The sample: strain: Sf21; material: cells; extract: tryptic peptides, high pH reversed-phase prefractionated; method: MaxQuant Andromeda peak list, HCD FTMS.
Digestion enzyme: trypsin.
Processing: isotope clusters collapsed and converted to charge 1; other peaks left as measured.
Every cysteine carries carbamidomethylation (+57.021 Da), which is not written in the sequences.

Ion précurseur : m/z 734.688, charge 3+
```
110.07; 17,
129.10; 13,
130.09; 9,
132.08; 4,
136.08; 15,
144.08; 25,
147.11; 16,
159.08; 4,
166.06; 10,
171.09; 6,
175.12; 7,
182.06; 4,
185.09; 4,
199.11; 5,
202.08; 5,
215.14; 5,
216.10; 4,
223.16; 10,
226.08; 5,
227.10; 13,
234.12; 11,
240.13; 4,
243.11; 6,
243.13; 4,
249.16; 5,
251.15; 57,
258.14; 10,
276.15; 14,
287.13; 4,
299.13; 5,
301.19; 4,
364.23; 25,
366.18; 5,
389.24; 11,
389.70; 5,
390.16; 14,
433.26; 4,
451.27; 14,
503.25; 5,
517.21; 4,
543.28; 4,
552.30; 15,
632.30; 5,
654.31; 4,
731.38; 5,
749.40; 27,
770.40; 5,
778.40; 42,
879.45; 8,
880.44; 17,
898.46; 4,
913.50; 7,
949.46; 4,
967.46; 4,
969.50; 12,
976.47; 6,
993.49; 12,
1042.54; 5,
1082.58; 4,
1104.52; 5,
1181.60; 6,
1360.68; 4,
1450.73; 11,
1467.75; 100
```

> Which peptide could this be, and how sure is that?
LHISPSNMSNQNTPEYLEK
Chance of being right: 0.99
Close rivals: nothing close

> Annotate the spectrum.
110.07 (imm(H)) | 129.10 (y1-H2O) | 130.09 (y1-NH3) | 136.08 (imm(Y)) | 147.11 (y1) | 185.09 (internal-SP) | 199.11 (internal-TP) | 202.08 (internal-SN) | 215.14 (internal-LE-CO) | 216.10 (internal-NT) | 223.16 (a2) | 227.10 (internal-PE) | 243.11 (internal-NQ) | 243.13 (internal-LE) | 251.15 (b2) | 258.14 (y2-H2O) | 276.15 (y2) | 299.13 (internal-PSN) | 364.23 (b3) | 389.24 (y3) | 389.70 (y6++) | 390.16 (internal-PEY) | 433.26 (b4-H2O) | 451.27 (b4) | 503.25 (internal-PEYL) | 517.21 (internal-PSNMS) | 552.30 (y4) | 632.30 (internal-PEYLE) | 731.38 (b7-H2O) | 749.40 (b7) | 778.40 (y6) | 879.45 (y7) | 880.44 (b8) | 949.46 (b9-H2O) | 967.46 (b9) | 976.47 (y17++) | 993.49 (y8) | 1104.52 (y9-NH3)

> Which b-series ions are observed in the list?
b2, b3, b4, b7, b8 and b9.

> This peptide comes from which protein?
Histone deacetylase (LOC118273826, A0A9R0DBA9, Spodoptera frugiperda), residues 343 to 361 (shared; other genes: 1).

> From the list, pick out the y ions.
y1, y2, y3, y4, y6, y7, y8 and y17.